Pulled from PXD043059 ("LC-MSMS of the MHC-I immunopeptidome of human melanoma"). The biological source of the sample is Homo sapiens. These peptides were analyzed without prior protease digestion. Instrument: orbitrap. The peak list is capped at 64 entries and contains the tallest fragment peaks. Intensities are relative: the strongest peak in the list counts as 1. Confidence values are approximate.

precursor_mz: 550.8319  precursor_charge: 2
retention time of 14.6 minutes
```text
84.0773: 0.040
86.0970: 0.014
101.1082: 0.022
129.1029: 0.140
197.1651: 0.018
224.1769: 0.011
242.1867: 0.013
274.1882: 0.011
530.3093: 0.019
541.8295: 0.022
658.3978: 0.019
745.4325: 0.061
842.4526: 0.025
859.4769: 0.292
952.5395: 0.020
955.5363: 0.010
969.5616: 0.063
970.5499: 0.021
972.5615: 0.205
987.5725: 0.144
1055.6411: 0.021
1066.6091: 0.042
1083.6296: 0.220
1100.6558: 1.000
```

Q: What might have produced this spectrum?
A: KLNSKRNQL
How sure: almost certain, 99%

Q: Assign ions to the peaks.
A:
| m/z | ion |
|---|---|
| 530.3093 | y4+ |
| 658.3978 | y5+ |
| 745.4325 | y6+ |
| 859.4769 | y7+ |
| 972.5615 | y8+ |
| 242.1867 | b2+ |
| 969.5616 | b8+ |
| 842.4526 | y7-NH3+ |
| 955.5363 | y8-NH3+ |
| 224.1769 | b2-H2O+ |
| 952.5395 | b8-NH3+ |
| 101.1082 | a1+ |
| 541.8295 | precursor-H2O++ |
| 1100.6558 | precursor+ |
| 86.0970 | immonium L/I |

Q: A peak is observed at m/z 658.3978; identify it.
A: m/z: 658.3978 | Ion: y5+ | Description: the last 5 residues (KRNQL), charge 1+

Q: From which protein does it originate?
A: Protein KIBRA (WWC1, Q8IX03), residues 397 to 405.

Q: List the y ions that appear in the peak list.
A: y4, y5, y6, y7 and y8.